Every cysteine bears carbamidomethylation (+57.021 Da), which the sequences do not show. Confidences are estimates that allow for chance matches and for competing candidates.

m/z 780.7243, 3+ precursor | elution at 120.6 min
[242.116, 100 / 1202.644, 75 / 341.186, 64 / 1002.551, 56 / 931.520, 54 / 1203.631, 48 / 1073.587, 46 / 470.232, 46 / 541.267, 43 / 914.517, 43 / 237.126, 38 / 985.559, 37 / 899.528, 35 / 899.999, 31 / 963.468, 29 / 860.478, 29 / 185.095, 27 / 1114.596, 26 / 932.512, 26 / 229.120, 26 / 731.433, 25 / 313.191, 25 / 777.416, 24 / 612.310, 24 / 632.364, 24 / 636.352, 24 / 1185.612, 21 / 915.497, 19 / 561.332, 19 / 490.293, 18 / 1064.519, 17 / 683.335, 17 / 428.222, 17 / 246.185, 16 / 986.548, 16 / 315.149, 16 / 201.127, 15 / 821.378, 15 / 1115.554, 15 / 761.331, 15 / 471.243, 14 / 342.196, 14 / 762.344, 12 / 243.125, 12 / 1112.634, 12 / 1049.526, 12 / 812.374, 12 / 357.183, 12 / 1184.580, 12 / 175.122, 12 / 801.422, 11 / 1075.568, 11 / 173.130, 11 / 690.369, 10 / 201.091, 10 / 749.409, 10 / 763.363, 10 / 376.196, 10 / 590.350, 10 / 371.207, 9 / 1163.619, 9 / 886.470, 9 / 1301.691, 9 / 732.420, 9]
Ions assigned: 246.185: y2 +VK; 690.369: y6; 777.416: y7 +S; 963.468: y9 +GE; 1064.519: y10 +T; 821.378: b6; 237.126: a2
ID: TYWQELIDLNTGESTDIDVK
Estimated probability: 0.90
Modifications: none | Formula: C103H158N24O38 | Theoretical neutral mass: 2339.1169 Da | Precursor error: +14.6 ppm | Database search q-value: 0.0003 | Source protein: [Pyruvate dehydrogenase [acetyl-transferring]]-phosphatase 1, mitochondrial (PDP1, Q9P0J1) | Taxon: Homo sapiens | Stretches of unproven order: T1-L6, I7-N10, G12-E13, T15-D18, V19-K20

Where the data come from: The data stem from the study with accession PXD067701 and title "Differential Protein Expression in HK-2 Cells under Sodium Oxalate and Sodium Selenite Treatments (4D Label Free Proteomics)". The sample under study is from Homo sapiens. Conditions of this sample: strain: HK-2; material: cells. Protease used: trypsin. The fragmentation method was HCD, and the measurements were made on Q Exactive.